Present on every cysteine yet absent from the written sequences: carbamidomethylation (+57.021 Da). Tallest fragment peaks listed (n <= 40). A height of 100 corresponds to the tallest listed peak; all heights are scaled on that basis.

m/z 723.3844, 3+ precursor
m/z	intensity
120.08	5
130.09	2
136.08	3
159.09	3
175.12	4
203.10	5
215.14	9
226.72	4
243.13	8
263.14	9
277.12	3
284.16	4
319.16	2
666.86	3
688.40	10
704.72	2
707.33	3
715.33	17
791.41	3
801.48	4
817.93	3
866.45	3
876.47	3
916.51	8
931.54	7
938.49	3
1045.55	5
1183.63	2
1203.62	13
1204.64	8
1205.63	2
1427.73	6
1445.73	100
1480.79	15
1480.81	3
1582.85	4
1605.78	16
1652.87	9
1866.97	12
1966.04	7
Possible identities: {"TTVDVATPSVHEPVLFQTAR": 0.90}
PTMs: none
Elemental formula: C96H154N26O31
Calculated mass: 2167.1273 Da
Precursor mass error: +1.9 ppm
Share of listed intensity explained: 24%
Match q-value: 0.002
Protein's organism: Homo sapiens
Measured neutral mass: 2167.131 Da
Residues whose order the peaks leave open: P8-E12, P13-A19
Annotation:
ion	m/z
y1	175.12
y8	931.54
y13	1480.79
y14 2+	791.41
y15	1652.87
y16 2+	876.47
y17	1866.97
y18	1966.04
b2	203.10
y15-H2O 2+	817.93
b3-H2O	284.16
imm(F)	120.08

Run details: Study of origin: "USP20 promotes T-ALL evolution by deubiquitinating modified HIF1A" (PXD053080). Organism of origin: Homo sapiens. Cleavage enzyme: trypsin. The instrument was Orbitrap Exploris 480. Processing: isotope clusters collapsed and converted to charge 1; other peaks left as measured.